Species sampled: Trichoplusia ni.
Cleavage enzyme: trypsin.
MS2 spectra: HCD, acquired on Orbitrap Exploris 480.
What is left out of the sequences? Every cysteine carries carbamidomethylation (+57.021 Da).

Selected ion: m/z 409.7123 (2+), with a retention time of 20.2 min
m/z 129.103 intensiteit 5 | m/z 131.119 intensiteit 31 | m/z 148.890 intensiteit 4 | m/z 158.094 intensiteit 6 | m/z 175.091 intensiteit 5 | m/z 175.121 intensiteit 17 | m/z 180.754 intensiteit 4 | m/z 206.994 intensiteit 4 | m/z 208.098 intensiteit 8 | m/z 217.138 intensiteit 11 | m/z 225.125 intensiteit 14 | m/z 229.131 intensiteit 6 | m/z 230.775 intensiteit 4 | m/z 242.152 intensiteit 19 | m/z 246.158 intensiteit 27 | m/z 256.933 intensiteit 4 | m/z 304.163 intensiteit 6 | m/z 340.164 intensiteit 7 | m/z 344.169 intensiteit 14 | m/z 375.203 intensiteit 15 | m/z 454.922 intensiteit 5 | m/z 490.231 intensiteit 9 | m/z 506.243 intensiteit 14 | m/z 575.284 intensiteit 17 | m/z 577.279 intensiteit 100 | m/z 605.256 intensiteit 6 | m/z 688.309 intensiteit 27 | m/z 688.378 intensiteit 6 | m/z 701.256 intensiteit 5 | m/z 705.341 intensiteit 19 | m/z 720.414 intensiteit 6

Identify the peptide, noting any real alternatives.
#1 LQAMEAR [0.99]

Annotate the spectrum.
577.279: y5
688.309: y6-NH3
246.158: y2
705.341: y6
242.152: b2
175.121: y1
375.203: y3
506.243: y4
225.125: b2-NH3
344.169: y6-H2O 2+
158.094: y1-NH3
229.131: y2-NH3

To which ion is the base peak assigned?
The peak at m/z 577.279 is the ion y5, which here means the last 5 residues (AMEAR), charge 1+.

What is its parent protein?
Dynein heavy chain, cytoplasmic (LOC113503403, A0A7E5WLB6), residues 1273 to 1279 (shared; other genes: 3).